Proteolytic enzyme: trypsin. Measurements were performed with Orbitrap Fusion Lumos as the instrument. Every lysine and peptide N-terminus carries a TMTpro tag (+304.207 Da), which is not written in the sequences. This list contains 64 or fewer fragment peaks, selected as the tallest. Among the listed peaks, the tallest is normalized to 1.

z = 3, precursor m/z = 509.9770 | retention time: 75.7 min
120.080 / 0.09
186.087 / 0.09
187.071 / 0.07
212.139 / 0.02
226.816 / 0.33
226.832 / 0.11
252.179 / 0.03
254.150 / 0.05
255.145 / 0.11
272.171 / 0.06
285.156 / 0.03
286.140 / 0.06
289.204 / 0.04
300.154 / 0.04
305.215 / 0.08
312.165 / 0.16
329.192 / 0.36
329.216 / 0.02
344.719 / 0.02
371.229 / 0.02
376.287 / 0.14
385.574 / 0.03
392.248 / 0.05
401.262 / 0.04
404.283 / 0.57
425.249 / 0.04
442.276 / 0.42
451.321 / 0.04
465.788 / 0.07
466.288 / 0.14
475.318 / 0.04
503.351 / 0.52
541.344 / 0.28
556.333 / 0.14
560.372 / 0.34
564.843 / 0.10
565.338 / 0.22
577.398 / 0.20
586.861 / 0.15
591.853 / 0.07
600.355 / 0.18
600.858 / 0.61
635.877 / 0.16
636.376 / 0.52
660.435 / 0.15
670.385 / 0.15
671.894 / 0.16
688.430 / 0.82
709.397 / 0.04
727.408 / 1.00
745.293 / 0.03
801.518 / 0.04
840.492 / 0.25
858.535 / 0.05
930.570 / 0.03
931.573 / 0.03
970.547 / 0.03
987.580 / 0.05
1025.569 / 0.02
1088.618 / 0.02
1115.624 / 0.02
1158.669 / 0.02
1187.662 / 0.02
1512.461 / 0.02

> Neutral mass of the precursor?
1526.909 Da, where the mass equals 3 times (m/z − 1.00728).

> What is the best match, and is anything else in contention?
RINLEM(ox)K
Probability: 0.85

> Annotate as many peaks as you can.
451.321,y1
727.408,y3
840.492,y4
688.430,b3
344.719,b3++
801.518,b4
401.262,b4++
930.570,b5
465.788,b5++
709.397,y3-H2O
660.435,a3
305.215,cleaved tag

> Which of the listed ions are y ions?
y1, y3 and y4.